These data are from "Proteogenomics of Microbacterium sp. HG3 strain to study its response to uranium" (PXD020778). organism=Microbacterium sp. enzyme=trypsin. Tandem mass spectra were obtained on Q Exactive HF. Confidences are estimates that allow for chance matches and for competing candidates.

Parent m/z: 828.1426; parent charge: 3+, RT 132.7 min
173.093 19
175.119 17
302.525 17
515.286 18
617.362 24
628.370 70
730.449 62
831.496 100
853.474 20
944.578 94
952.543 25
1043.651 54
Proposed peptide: KLSGEIPAGVTATDVVLTITDLLR
Probability correct: 0.90
Molecular formula: C110H192N28O36
Bond coverage: 10 of 23
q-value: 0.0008
Neutral mass: 2481.406 Da
Specificity: one end was not made by the enzyme
Order not fixed by the main ion series: K1-E5, P7-G9, T11-V15, T20-L23
Fragment matches:
831.50: y_7
944.58: y_8
628.37: b_6
730.45: y_6
1043.65: y_9
952.54: b_10
617.36: y_5
853.47: b_9
173.09: internal TA
515.29: b_5
175.12: y_1